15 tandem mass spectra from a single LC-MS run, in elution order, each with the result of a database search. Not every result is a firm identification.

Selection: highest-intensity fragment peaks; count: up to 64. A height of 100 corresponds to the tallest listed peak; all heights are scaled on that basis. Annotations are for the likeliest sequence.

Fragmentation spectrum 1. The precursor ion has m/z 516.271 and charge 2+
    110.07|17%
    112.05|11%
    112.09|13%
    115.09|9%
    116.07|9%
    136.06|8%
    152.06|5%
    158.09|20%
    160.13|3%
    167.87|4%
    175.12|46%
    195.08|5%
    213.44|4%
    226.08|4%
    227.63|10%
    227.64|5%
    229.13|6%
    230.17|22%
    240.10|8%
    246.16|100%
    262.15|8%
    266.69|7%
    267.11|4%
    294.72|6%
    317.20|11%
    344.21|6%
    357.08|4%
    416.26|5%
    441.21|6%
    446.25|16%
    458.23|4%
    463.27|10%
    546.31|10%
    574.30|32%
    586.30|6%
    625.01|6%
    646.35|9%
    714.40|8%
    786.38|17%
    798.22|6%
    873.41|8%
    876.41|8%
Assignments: y1 = 175.12, y2 = 246.16, y4 = 458.23, y5 = 586.30, b1 = 317.20, b2 = 446.25, b3 = 574.30, b5 = 786.38, y1-NH3 = 158.09, y2-NH3 = 229.13, y4-NH3 = 441.21, a3 = 546.31, immonium R-NH3 = 112.09, intact tag = 230.17
Ranked matches: {"[TMT6plex]-SEQPDAR": "likely"}
Observed mass: 1030.527 Da

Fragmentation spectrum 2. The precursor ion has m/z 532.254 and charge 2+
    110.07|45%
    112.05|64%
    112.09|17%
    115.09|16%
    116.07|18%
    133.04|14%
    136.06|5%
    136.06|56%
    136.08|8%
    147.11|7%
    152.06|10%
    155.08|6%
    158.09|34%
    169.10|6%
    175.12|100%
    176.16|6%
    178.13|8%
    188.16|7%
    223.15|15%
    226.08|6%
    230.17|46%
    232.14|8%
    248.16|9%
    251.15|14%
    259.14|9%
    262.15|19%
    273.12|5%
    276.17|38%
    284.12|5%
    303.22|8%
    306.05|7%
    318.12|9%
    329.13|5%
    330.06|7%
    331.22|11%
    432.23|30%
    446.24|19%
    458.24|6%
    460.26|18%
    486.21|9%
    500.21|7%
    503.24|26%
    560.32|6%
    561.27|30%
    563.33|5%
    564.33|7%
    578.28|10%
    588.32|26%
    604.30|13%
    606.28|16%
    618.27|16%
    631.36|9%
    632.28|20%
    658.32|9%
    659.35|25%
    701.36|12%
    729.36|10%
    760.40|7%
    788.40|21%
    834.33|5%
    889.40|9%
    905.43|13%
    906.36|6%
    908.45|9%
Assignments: y1 = 175.12, y4 = 503.24, y5 = 632.28, b2 = 432.23, b3 = 561.27, b4 = 658.32, b5 = 729.36, y1-NH3 = 158.09, y2-NH3 = 318.12, y4-NH3 = 486.21, a5 = 701.36, int(PAC[Carbamidomethyl]) = 329.13, immonium R-NH3 = 112.09, immonium C(cam) = 133.04, intact tag = 230.17
Ranked matches: {"[TMT6plex]-SDEPAC[Carbamidomethyl]R": "likely"}
Observed mass: 1062.493 Da
Probably co-isolated: [TMT6plex]-TEAGAETR [z=2] - y2 = 276.17, b2 = 460.26, b4 = 588.32, y6 = 604.30, b5 = 659.35, b6 = 788.40

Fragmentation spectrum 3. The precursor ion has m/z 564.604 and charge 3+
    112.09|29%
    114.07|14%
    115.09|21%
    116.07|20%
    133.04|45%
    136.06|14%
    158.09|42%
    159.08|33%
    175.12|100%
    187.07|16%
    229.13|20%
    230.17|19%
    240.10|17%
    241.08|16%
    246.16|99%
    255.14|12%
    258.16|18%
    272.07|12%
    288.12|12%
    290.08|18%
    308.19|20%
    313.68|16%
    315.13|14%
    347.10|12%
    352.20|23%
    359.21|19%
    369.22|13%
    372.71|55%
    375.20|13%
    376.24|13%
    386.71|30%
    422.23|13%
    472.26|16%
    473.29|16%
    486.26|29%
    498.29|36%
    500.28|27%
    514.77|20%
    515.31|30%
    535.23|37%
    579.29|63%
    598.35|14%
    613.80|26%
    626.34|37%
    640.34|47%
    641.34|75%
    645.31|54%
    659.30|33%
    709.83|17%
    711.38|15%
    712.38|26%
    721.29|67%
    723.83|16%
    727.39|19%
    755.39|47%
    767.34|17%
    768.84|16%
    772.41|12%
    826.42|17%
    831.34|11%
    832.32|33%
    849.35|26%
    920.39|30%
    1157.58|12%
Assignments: y1 = 175.12, y2 = 246.16, y3 = 375.20, y4 = 535.23, y6 = 721.29, y7 = 849.35, y8 = 920.39, b1 = 359.21, b2 = 515.31, b2++ = 258.16, b4 = 772.41, b4++ = 386.71, b5++ = 422.23, b6++ = 486.26, b7++ = 514.77, b8 = 1157.58, b8++ = 579.29, b9++ = 659.30, b10++ = 723.83, y1-NH3 = 158.09, y2-NH3 = 229.13, y7-H2O = 831.34, y7-NH3 = 832.32, b2-NH3 = 498.29, b3-NH3 = 626.34, b3-NH3++ = 313.68, b4-NH3 = 755.39, b5-NH3 = 826.42, int(GE-CO) = 159.08, int(GE) = 187.07, int(EC[Carbamidomethyl]-H2O) = 272.07, int(EC[Carbamidomethyl]) = 290.08, int(QGE) = 315.13, int(GEC[Carbamidomethyl]) = 347.10, immonium R-NH3 = 112.09, immonium C(cam) = 133.04, intact tag = 230.17
Ranked matches: {"[TMT6plex]-ERQEAQGEC[Carbamidomethyl]EAR": "confident"}
PTMs: a TMT 6/10/11-plex tag on the N-terminus and carbamidomethylation on C9
Elemental formula: C63[13C]4H111N22[15N]O26S
Bonds covered: 10 of 11
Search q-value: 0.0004
Observed mass: 1690.790 Da

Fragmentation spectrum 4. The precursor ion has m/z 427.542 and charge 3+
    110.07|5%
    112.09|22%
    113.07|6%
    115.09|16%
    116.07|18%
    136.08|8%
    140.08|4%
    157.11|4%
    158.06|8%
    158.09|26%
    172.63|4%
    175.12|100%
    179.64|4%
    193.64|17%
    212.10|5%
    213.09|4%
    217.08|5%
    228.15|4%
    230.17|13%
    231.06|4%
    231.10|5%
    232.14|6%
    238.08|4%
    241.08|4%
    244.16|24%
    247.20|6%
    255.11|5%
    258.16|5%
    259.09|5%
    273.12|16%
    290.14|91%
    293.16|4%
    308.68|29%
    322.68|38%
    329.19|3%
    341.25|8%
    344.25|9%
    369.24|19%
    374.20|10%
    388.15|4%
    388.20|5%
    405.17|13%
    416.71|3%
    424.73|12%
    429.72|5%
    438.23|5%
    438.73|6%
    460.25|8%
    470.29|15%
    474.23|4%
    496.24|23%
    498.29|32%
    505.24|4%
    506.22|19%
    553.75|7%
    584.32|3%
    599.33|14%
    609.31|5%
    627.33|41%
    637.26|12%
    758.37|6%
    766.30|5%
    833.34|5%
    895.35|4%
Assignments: y1 = 175.12, y2 = 290.14, y3 = 405.17, y4 = 506.22, y5 = 637.26, y6 = 766.30, y7 = 895.35, b1++ = 193.64, b2++ = 258.16, b3++ = 322.68, b4++ = 388.20, b5++ = 438.73, b6++ = 496.24, b7++ = 553.75, y1-H2O = 157.11, y1-NH3 = 158.09, y2-NH3 = 273.12, y3-NH3 = 388.15, b2-NH3 = 498.29, b3-NH3 = 627.33, b4-NH3 = 758.37, b5-H2O++ = 429.72, int(TD) = 217.08, int(DD) = 231.06, int(EE-CO) = 231.10, int(EE-H2O) = 241.08, int(EE) = 259.09, immonium R-NH3 = 112.09, intact tag = 230.17
Ranked matches: {"[TMT6plex]-REEMTDDR": "confident"}
PTMs: a TMT 6/10/11-plex tag on the N-terminus
Elemental formula: C47[13C]4H86N15[15N]O20S
Bonds covered: 7 of 7
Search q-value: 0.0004
Observed mass: 1279.604 Da

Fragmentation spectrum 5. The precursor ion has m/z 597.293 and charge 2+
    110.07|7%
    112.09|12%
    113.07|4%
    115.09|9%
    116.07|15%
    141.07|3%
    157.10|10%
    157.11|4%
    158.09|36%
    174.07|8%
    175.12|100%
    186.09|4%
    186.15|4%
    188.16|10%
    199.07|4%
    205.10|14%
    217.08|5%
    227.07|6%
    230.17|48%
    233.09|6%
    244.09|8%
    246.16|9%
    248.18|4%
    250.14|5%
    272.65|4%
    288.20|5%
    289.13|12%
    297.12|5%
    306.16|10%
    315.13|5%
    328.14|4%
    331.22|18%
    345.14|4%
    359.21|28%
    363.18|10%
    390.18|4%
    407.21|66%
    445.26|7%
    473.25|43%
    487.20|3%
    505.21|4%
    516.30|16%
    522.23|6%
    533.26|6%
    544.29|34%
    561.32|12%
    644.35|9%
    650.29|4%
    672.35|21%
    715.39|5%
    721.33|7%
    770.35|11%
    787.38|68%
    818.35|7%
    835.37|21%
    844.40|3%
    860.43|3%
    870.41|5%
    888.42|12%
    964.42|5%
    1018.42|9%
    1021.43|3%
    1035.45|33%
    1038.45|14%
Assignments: y1 = 175.12, y2 = 306.16, y3 = 407.21, y4 = 522.23, y5 = 650.29, y6 = 721.33, y7 = 835.37, b1 = 359.21, b2 = 473.25, b3 = 544.29, b4 = 672.35, b5 = 787.38, b6 = 888.42, y1-H2O = 157.11, y1-NH3 = 158.09, y2-NH3 = 289.13, y3-NH3 = 390.18, y4-NH3 = 505.21, y7-NH3 = 818.35, b5-NH3 = 770.35, b6-H2O = 870.41, a1 = 331.22, a2 = 445.26, a3 = 516.30, a4 = 644.35, a6 = 860.43, int(NA) = 186.09, int(DT-H2O) = 199.07, int(TM-CO) = 205.10, int(DT) = 217.08, int(TM) = 233.09, int(QD) = 244.09, int(AQD) = 315.13, int(QDT) = 345.14, immonium R-NH3 = 112.09, intact tag = 230.17
Ranked matches: {"[TMT6plex]-ENAQDTMR": "confident"}
PTMs: a TMT 6/10/11-plex tag on the N-terminus
Elemental formula: C44[13C]4H81N14[15N]O18S
Bonds covered: 7 of 7
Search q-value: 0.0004
Observed mass: 1192.571 Da

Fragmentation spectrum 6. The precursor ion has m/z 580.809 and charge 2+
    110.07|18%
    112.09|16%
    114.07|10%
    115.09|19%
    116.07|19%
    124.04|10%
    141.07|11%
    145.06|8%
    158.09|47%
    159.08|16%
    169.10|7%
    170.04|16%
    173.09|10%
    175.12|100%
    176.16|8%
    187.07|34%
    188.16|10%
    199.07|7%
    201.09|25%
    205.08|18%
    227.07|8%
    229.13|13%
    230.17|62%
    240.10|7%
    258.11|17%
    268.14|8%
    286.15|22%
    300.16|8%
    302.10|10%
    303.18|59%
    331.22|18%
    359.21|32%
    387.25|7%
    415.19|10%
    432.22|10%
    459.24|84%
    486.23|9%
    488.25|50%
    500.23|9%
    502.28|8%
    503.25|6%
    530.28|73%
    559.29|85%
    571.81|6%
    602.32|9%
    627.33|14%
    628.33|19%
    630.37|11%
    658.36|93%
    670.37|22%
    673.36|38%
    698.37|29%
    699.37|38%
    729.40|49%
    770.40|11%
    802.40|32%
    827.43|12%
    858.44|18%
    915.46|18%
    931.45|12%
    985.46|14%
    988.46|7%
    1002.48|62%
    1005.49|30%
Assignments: y1 = 175.12, y3 = 303.18, y4 = 432.22, y5 = 503.25, y6 = 602.32, y7 = 673.36, y8 = 802.40, b1 = 359.21, b2 = 488.25, b3 = 559.29, b4 = 658.36, b5 = 729.40, b6 = 858.44, b7 = 915.46, y1-NH3 = 158.09, y2-NH3 = 229.13, y3-NH3 = 286.15, y4-NH3 = 415.19, y5-NH3 = 486.23, a1 = 331.22, a4 = 630.37, precursor-H2O++ = 571.81, int(EG-CO) = 159.08, int(EA-CO) = 173.09, int(EG) = 187.07, int(EA) = 201.09, int(AEG-H2O) = 240.10, int(AEG) = 258.11, int(EAV) = 300.16, immonium R-NH3 = 112.09, intact tag = 230.17
Ranked matches: {"[TMT6plex]-EEAVAEGAR": "confident"}
PTMs: a TMT 6/10/11-plex tag on the N-terminus
Elemental formula: C45[13C]4H82N13[15N]O18
Bonds covered: 8 of 8
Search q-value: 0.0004
Observed mass: 1159.603 Da

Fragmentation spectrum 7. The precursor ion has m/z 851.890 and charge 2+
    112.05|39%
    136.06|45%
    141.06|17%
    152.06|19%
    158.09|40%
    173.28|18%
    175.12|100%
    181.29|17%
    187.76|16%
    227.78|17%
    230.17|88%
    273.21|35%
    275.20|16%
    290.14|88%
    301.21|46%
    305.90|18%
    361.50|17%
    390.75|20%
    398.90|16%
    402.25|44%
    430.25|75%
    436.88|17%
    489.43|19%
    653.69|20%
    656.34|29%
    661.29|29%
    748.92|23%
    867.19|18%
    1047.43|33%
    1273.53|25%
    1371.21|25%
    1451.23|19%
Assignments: y1 = 175.12, y2 = 290.14, y6 = 661.29, y10 = 1047.43, y12 = 1273.53, b1 = 301.21, b2 = 430.25, b4 = 656.34, y1-NH3 = 158.09, a1 = 273.21, a2 = 402.25, intact tag = 230.17
Ranked matches: {"[TMT6plex]-AEPEAGEEQAGDDR": "probable"}
PTMs: a TMT 6/10/11-plex tag on the N-terminus
Elemental formula: C65[13C]4H108N19[15N]O30
Bonds covered: 6 of 13
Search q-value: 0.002
Observed mass: 1701.765 Da

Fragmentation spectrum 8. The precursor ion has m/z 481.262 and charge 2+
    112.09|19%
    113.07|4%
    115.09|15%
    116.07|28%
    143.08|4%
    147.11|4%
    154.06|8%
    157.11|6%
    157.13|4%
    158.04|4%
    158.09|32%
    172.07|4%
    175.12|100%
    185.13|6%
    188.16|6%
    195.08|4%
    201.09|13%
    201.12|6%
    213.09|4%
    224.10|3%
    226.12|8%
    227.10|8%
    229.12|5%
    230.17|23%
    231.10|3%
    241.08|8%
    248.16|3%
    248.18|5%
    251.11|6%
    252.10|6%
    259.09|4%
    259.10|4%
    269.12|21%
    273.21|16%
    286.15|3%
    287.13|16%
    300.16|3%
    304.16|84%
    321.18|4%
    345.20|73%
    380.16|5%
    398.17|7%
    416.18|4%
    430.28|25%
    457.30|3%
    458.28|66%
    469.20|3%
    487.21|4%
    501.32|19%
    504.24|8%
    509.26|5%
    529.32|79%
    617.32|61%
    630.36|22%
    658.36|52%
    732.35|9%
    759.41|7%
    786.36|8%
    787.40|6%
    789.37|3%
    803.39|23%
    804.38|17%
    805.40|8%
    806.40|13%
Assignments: none
Ranked matches: unknown
Observed mass: 960.509 Da

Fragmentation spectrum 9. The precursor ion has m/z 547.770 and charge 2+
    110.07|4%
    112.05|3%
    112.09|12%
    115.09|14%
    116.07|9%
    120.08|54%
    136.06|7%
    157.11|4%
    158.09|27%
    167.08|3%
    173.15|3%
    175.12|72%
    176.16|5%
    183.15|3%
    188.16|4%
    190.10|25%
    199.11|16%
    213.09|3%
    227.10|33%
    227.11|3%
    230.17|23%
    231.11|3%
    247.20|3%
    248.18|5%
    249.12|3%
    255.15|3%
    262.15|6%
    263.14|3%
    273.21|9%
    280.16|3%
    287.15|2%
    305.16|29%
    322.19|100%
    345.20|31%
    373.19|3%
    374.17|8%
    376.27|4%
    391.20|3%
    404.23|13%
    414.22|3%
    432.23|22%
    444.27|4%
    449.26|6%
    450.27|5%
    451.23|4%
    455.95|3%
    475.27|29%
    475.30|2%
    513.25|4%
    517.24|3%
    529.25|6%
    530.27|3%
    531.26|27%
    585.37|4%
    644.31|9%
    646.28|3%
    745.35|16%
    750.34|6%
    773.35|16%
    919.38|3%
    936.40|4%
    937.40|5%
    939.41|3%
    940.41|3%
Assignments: y1 = 175.12, y2 = 322.19, y3 = 451.23, y6 = 750.34, b1 = 345.20, b2 = 432.23, b4 = 644.31, b5 = 773.35, y1-H2O = 157.11, y1-NH3 = 158.09, y2-NH3 = 305.16, y4-H2O = 530.27, y4-NH3 = 531.26, y5-NH3 = 646.28, b2-H2O = 414.22, b3-H2O = 529.25, a2 = 404.23, a5 = 745.35, int(PE-CO) = 199.11, int(DP) = 213.09, int(PE) = 227.10, int(PEF) = 374.17, immonium R-NH3 = 112.09, immonium F = 120.08, intact tag = 230.17
Ranked matches: {"[TMT6plex]-DSDPEFR": "probable"}
PTMs: a TMT 6/10/11-plex tag on the N-terminus
Elemental formula: C44[13C]4H72N11[15N]O17
Bonds covered: 5 of 6
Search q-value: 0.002
Observed mass: 1093.525 Da

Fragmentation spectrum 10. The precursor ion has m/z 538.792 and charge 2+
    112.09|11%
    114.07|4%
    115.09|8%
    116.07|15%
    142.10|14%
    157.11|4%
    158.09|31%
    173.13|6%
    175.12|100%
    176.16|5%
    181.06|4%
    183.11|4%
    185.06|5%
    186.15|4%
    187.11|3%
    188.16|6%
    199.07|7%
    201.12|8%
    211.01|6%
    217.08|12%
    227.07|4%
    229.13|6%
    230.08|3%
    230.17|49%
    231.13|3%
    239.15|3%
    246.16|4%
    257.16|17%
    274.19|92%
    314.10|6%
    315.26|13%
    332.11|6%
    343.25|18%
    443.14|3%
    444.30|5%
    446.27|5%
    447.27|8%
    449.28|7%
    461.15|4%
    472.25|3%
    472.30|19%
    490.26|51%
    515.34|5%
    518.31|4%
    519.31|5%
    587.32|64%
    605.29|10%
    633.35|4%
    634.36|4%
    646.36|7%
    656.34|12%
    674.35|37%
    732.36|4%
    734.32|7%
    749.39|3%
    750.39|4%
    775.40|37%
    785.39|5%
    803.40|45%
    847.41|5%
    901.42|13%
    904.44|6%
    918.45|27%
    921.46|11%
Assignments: y1 = 175.12, y2 = 274.19, y4 = 490.26, y5 = 605.29, y6 = 734.32, b1 = 343.25, b2 = 472.30, b3 = 587.32, b4 = 674.35, b5 = 803.40, y1-H2O = 157.11, y1-NH3 = 158.09, y2-NH3 = 257.16, y4-H2O = 472.25, b4-H2O = 656.34, b5-H2O = 785.39, a1 = 315.26, a2 = 444.30, a4 = 646.36, a5 = 775.40, int(SE-H2O) = 199.07, int(SE) = 217.08, int(EDS-H2O) = 314.10, int(EDS) = 332.11, int(EDSE) = 461.15, immonium R-NH3 = 112.09, intact tag = 230.17
Ranked matches: {"[TMT6plex]-LEDSEVR": "confident"}
PTMs: a TMT 6/10/11-plex tag on the N-terminus
Elemental formula: C42[13C]4H78N11[15N]O17
Bonds covered: 6 of 6
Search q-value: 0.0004
Observed mass: 1075.569 Da

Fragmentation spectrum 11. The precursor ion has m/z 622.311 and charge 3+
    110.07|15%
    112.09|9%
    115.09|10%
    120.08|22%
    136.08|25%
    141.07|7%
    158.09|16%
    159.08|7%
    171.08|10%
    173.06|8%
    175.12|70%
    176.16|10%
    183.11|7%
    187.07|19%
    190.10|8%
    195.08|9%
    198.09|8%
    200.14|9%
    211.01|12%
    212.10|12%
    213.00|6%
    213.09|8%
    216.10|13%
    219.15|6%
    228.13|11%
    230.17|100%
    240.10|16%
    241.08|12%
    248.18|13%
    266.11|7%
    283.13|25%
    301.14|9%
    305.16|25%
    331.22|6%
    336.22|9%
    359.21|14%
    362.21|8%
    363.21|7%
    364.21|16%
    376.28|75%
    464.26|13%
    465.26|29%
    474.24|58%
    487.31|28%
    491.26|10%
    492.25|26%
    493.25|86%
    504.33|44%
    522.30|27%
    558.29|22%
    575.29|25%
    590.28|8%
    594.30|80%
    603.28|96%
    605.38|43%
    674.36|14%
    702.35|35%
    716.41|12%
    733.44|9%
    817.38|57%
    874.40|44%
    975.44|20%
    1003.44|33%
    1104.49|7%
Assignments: y1 = 376.28, y2 = 504.33, y3 = 605.38, y4 = 733.44, b1 = 359.21, b2 = 474.24, b3 = 603.28, b4 = 702.35, b5 = 817.38, b6 = 874.40, b7 = 1003.44, y2-NH3 = 487.31, y4-NH3 = 716.41, a1 = 331.22, a3 = 575.29, a4 = 674.36, a7 = 975.44, intact tag = 230.17
Ranked matches: {"[TMT6plex]-EDEVDGEEQTQK[TMT6plex]": "confident"}
PTMs: a TMT 6/10/11-plex tag on the N-terminus and a TMT 6/10/11-plex tag on K12
Elemental formula: C71[13C]8H127N17[15N]2O32
Bonds covered: 11 of 11
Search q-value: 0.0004
Observed mass: 1863.911 Da

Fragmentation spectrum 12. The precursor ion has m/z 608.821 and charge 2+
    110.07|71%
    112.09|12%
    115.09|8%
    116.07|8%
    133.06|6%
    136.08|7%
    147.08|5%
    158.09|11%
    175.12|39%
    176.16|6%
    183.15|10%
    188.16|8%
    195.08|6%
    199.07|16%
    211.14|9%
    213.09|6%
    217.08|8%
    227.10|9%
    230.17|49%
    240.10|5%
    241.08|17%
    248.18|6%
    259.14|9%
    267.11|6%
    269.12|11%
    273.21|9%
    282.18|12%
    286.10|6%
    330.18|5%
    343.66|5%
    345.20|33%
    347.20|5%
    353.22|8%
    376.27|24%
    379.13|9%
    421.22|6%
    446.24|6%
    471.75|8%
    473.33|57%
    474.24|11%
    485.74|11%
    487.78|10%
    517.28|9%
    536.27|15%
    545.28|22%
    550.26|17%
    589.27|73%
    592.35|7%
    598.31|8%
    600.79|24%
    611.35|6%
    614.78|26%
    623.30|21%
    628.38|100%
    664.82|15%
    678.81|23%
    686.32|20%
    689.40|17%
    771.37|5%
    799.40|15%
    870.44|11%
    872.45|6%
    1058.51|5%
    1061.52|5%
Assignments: y1 = 175.12, y3 = 347.20, y6 = 628.38, y8 = 872.45, b1 = 345.20, b2 = 474.24, b3 = 589.27, b4 = 686.32, b5 = 799.40, b6 = 870.44, y1-NH3 = 158.09, y2-NH3 = 259.14, y3-NH3 = 330.18, y6-NH3 = 611.35, a2 = 446.24, int(PLA) = 282.18, int(PLAA) = 353.22, immonium R-NH3 = 112.09, intact tag = 230.17
Ranked matches: {"[TMT6plex]-DEDPLAATR": "confident"}
PTMs: a TMT 6/10/11-plex tag on the N-terminus
Elemental formula: C48[13C]4H86N13[15N]O19
Bonds covered: 7 of 8
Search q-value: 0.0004
Observed mass: 1215.627 Da

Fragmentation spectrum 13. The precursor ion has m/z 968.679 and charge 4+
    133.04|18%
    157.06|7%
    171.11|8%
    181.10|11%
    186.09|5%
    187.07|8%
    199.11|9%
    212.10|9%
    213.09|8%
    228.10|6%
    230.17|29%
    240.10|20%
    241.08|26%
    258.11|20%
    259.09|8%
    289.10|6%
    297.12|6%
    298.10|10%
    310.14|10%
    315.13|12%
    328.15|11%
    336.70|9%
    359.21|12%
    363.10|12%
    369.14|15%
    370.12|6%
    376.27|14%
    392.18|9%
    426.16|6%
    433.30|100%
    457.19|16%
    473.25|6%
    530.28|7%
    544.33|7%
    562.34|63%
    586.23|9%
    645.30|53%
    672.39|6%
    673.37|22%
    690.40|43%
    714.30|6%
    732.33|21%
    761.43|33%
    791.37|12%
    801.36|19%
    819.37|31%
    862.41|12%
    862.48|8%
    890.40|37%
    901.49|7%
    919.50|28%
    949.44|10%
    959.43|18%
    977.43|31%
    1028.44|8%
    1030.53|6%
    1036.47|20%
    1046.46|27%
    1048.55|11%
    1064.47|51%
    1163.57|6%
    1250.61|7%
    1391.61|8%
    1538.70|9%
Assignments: y1 = 376.27, y2 = 433.30, y3 = 562.34, y4 = 690.40, y5 = 761.43, y6 = 862.48, y7 = 919.50, y8 = 1048.55, y9 = 1163.57, y10 = 1250.61, y13 = 1538.70, b1 = 359.21, b3 = 473.25, b4 = 530.28, b5 = 645.30, b6 = 732.33, b7 = 819.37, b8 = 890.40, b9 = 977.43, b10 = 1064.47, b13 = 1391.61, y3-H2O = 544.33, y4-H2O = 672.39, y4-NH3 = 673.37, y4-H2O++ = 336.70, y7-H2O = 901.49, y8-H2O = 1030.53, b7-H2O = 801.36, b9-H2O = 959.43, b10-H2O = 1046.46, a7 = 791.37, a8 = 862.41, a9 = 949.44, a10 = 1036.47, int(IG) = 171.11, int(PT-H2O) = 181.10, int(QG) = 186.09, int(GE) = 187.07, int(PT) = 199.11, int(EQ-H2O) = 240.10, int(EE-H2O) = 241.08, int(EQ) = 258.11, int(EE) = 259.09, int(GAC[Carbamidomethyl]) = 289.10, int(EQG-H2O) = 297.12, int(PTE-H2O) = 310.14, int(EQG) = 315.13, int(PTE) = 328.15, int(C[Carbamidomethyl]SD) = 363.10, int(PTEE) = 457.19, int(PTEEE) = 586.23, int(PTEEEQ) = 714.30, immonium C(cam) = 133.04, intact tag = 230.17
Ranked matches: {"[TMT6plex]-EGGGDSSASSPTEEEQEQGEIGAC[Carbamidomethyl]SDEGTAQEGK[TMT6plex]": "confident"}
PTMs: a TMT 6/10/11-plex tag on the N-terminus, carbamidomethylation on C24 and a TMT 6/10/11-plex tag on K34
Elemental formula: C147[13C]8H245N41[15N]2O70S
Bonds covered: 21 of 33
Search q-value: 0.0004
Observed mass: 3870.687 Da

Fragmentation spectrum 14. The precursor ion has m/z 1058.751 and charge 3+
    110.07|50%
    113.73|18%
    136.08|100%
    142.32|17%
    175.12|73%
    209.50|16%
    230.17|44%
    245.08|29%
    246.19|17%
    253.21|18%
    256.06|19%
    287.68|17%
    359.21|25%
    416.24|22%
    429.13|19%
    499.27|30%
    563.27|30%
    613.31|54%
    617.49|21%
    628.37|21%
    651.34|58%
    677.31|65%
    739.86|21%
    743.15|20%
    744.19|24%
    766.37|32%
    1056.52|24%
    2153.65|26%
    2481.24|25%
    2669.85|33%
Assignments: y1 = 175.12, y5 = 651.34, y6 = 766.37, b1 = 359.21, b2 = 416.24, b3 = 563.27, b4 = 677.31, b3-CH4SO = 499.27, b4-CH4SO = 613.31, int(DE) = 245.08, immonium H = 110.07, immonium Y = 136.08, intact tag = 230.17
Ranked matches: {"[TMT6plex]-EGM[Oxidation]NPS[Phospho]YDEYADSDEDQHDAYLER": "unlikely", "[TMT6plex]-EGM[Oxidation]NPSYDEYADS[Phospho]DEDQHDAYLER": "unlikely", "[TMT6plex]-EGM[Oxidation]NPSY[Phospho]DEYADSDEDQHDAYLER": "unlikely", "[TMT6plex]-EGM[Oxidation]NPSYDEY[Phospho]ADSDEDQHDAYLER": "unlikely"}
Observed mass: 3173.231 Da

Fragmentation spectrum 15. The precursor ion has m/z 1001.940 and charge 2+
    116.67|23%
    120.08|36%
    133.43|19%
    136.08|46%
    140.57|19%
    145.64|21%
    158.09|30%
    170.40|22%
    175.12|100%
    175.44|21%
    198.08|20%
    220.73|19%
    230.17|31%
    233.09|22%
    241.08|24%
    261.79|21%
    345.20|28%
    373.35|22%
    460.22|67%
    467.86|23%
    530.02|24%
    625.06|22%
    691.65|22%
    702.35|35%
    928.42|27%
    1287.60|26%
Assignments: y1 = 175.12, y7 = 928.42, b1 = 345.20, b2 = 460.22, b4 = 702.35, y1-NH3 = 158.09, immonium F = 120.08, immonium Y = 136.08, intact tag = 230.17
Ranked matches: {"[TMT6plex]-DDIEEEDDQEAYFR": "probable"}
PTMs: a TMT 6/10/11-plex tag on the N-terminus
Elemental formula: C82[13C]4H124N19[15N]O35
Bonds covered: 5 of 13
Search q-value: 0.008
Observed mass: 2001.865 Da

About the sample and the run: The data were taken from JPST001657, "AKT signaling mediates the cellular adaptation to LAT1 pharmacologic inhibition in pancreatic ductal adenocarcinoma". Biological source: Homo sapiens. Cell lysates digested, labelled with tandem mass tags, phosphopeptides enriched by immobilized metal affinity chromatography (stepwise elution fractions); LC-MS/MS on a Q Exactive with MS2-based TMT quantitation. Conditions of this sample: strain: MIA PaCa-2; material: cells. Cleaved with trypsin. The peptides were measured on Q Exactive.